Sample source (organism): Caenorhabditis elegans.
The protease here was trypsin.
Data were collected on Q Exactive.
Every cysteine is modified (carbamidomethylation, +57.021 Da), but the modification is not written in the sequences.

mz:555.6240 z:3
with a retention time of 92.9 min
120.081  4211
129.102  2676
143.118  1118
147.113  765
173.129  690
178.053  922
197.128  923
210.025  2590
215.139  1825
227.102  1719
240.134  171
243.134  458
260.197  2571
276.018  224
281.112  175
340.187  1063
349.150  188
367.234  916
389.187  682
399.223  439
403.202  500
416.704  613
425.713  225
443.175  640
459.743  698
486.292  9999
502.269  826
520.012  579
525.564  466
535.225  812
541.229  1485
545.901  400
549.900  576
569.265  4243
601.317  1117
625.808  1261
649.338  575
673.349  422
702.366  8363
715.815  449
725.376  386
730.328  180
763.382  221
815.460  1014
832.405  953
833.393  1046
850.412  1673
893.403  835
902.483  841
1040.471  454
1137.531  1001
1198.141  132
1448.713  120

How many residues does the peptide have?
Residues: 14.

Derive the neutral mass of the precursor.
Neutral mass = 3 × (m/z − 1.00728) = 1663.850 Da.

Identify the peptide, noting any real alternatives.
MKEIFNSITDPELK 0.99

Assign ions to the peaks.
120.081 → imm F
129.102 → y1-H2O
147.113 → y1
197.128 → internal IT-H2O
215.139 → internal IT
227.102 → internal PE
243.134 → internal EI
260.197 → y2
340.187 → internal PEL
349.150 → internal FNS
389.187 → b3
399.223 → y7-H2O 2+
416.704 → b7-H2O 2+
425.713 → b7 2+
443.175 → internal TDPE
486.292 → y4
502.269 → b4
601.317 → y5
649.338 → b5
702.366 → y6
763.382 → b6
832.405 → b7-H2O
833.393 → b7-NH3
850.412 → b7
902.483 → y8

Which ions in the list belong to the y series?
y1, y2, y4, y5, y6 and y8.

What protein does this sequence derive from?
Probable arginine kinase ZC434.8 (ZC434.8, Q27535), residues 155 to 168.